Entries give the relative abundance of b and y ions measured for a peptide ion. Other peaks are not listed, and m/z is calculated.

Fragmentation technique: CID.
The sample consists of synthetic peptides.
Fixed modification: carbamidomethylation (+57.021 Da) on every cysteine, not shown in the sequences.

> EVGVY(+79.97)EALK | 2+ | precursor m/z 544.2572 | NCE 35
229.118	4	b2
260.197	2	y2
331.234	3	y3
385.208	2	b4
401.691	5	y6 2+
430.202	58	y7 2+
460.277	6	y4
479.736	2	y8 2+
703.306	100	y5
802.375	2	y6
859.396	25	y7
941.402	2	b8

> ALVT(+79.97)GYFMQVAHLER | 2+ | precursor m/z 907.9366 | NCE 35
284.197	2	b3
304.162	5	y2
417.246	15	y3
426.738	2	y7 2+
465.211	1	b4
492.258	5	y8 2+
522.232	11	b5
554.305	58	y4
565.792	10	y9 2+
625.342	74	y5
647.324	11	y10 2+
675.835	74	y11 2+
685.296	6	b6
699.817	16	b12 2+
724.410	52	y6
756.359	11	b13 2+
766.342	12	y12 2+
815.876	15	y13 2+
820.881	20	b14 2+
832.364	13	b7
852.469	63	y7
872.418	27	y14 2+
963.405	5	b8
983.509	54	y8
1091.463	3	b9
1130.578	100	y9
1190.532	11	b10
1261.569	8	b11
1293.641	12	y10
1350.662	58	y11
1398.628	14	b12
1511.712	7	b13
1531.676	2	y12
1640.754	7	b14

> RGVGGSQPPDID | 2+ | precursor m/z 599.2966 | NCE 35
247.129	3	y2
313.198	2	b3
370.220	3	b4
418.722	2	b9 2+
459.209	5	y4
476.236	13	b10 2+
514.273	4	b6
532.778	99	b11 2+
556.261	89	y5
642.332	100	b7
684.320	3	y6
739.385	6	b8
885.395	2	y9
951.464	14	b10

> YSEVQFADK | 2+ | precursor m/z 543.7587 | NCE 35
251.103	34	b2
262.140	12	y2
333.177	12	y3
380.145	18	b3
418.711	2	y7 2+
462.227	8	y8 2+
479.214	35	b4
480.245	43	y4
607.272	11	b5
608.304	57	y5
707.372	54	y6
754.341	6	b6
825.378	11	b7
836.415	100	y7
923.447	31	y8
940.405	13	b8

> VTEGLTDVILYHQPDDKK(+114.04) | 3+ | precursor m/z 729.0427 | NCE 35
261.156	2	y1
387.187	2	b4
389.251	3	y2
491.241	9	y7 2+
500.271	7	b5
504.278	5	y3
572.773	12	y8 2+
601.319	4	b6
619.305	1	y4
629.315	27	y9 2+
671.356	5	b12 2+
685.857	21	y10 2+
716.357	15	y5
735.385	6	b13 2+
783.912	2	b14 2+
792.904	34	y12 2+
815.415	3	b8
841.425	2	b15 2+
843.428	66	y13 2+
844.416	39	y6
898.939	1	b16 2+
899.970	13	y14 2+
928.499	100	b9
962.986	1	b17 2+
981.475	2	y7
993.002	74	y16 2+
1041.583	3	b10
1043.526	15	y17 2+
1144.538	1	y8